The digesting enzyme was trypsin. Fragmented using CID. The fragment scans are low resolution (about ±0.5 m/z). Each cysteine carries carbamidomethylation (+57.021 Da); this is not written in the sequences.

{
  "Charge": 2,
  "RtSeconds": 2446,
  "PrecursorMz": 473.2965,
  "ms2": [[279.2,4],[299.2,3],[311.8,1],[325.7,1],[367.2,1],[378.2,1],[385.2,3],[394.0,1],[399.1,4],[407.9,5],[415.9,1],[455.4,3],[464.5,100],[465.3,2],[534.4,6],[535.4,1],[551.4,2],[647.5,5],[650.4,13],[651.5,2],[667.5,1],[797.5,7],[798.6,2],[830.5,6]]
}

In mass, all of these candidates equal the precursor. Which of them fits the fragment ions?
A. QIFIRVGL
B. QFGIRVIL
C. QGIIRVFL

Answer: C, QGIIRVFL.

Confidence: 99%
Fragment ions: 464.5 is parent-H2O^2+, 650.4 is b6-NH3, 797.5 is b7-NH3, 534.4 is y4, 647.5 is y5, 407.9 is b7^2+, 279.2 is y2, 299.2 is b3, 651.5 is b6-NH3 iso1, 798.6 is b7-NH3 iso1, 667.5 is b6, 535.4 is y4 iso1